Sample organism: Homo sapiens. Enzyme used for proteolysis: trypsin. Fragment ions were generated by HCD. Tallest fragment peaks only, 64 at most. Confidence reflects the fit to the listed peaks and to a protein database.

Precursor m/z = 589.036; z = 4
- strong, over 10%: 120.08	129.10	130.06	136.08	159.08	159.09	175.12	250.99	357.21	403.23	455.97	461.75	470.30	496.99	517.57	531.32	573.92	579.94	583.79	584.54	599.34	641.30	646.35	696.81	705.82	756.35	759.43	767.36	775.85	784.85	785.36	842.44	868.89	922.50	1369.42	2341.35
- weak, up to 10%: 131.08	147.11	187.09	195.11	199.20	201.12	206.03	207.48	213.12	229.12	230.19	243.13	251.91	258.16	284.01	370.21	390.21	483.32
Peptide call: KVELEWGTEDDEYLDKVER
How sure: 0.99
Chemical formula: C103H157N25O38 | Monoisotopic mass: 2352.1121 Da | Matched intensity: 69% | Bonds covered: 14 of 18 | Source protein: Histone deacetylase 11 (HDAC11, Q96DB2) | Order taken from the database: K1-E3, D11-E12, V17-E18
Assigned peaks:
  136.08 immonium Y
  159.09 immonium W
  175.12 y(1)
  201.12 VE-CO internal
  229.12 VE internal
  243.13 EL internal
  357.21 b(3)
  403.23 y(3)
  461.75 y(7)++
  470.30 b(4)
  531.32 y(4)
  583.79 y(9)++
  584.54 p-H2O++++
  599.34 b(5)
  641.30 y(10)++
  646.35 y(5)
  696.81 y(11)-H2O++
  705.82 y(11)++
  756.35 y(12)++
  759.43 y(6)
  775.85 y(13)-H2O++
  784.85 y(13)++
  842.44 b(7)
  868.89 y(14)-H2O++
  922.50 y(7)